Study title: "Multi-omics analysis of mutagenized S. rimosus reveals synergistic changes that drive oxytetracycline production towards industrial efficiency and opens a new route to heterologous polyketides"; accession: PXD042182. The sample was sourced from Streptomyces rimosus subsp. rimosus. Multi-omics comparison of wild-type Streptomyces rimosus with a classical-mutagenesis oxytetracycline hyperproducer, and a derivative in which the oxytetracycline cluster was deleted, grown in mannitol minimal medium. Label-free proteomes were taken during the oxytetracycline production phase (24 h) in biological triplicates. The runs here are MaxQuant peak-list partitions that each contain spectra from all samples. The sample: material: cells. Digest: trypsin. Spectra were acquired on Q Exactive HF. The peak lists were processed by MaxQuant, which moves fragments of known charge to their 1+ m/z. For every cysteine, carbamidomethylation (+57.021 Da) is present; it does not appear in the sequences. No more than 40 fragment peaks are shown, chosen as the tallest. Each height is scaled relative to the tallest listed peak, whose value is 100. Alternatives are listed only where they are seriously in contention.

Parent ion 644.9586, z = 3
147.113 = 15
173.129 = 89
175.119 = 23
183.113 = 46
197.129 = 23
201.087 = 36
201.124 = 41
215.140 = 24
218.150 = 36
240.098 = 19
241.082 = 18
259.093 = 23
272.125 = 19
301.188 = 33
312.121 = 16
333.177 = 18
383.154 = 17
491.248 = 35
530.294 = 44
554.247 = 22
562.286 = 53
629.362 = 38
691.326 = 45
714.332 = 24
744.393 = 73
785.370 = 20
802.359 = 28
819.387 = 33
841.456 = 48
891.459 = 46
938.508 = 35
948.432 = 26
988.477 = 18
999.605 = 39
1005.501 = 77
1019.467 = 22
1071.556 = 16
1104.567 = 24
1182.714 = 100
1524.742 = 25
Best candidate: ELEEAAAAEAEQEASADAK (fairly confident)
Formula: C78H125N21O36 | Monoisotopic mass: 1931.8596 Da | Precursor error: -2.9 ppm | Protein: Chaperone protein ClpB (clpB, A0ABY3Z426) | Location: 514-532
Fragment ions:
147.113 = 15 (y1)
173.129 = 89 (unknown)
175.119 = 23 (unknown)
183.113 = 46 (unknown)
197.129 = 23 (unknown)
201.087 = 36 (unknown)
201.124 = 41 (y2-17)
215.140 = 24 (a2)
218.150 = 36 (y2)
240.098 = 19 (unknown)
241.082 = 18 (unknown)
259.093 = 23 (unknown)
272.125 = 19 (int EAA)
301.188 = 33 (unknown)
312.121 = 16 (unknown)
333.177 = 18 (y3)
383.154 = 17 (unknown)
491.248 = 35 (y5)
530.294 = 44 (unknown)
554.247 = 22 (b5-18)
562.286 = 53 (y6)
629.362 = 38 (unknown)
691.326 = 45 (y7)
714.332 = 24 (b7)
744.393 = 73 (unknown)
785.370 = 20 (b8)
802.359 = 28 (y8-17)
819.387 = 33 (y8)
841.456 = 48 (unknown)
891.459 = 46 (unknown)
938.508 = 35 (unknown)
948.432 = 26 (y9)
988.477 = 18 (unknown)
999.605 = 39 (unknown)
1005.501 = 77 (unknown)
1019.467 = 22 (y10)
1071.556 = 16 (unknown)
1104.567 = 24 (unknown)
1182.714 = 100 (unknown)
1524.742 = 25 (unknown)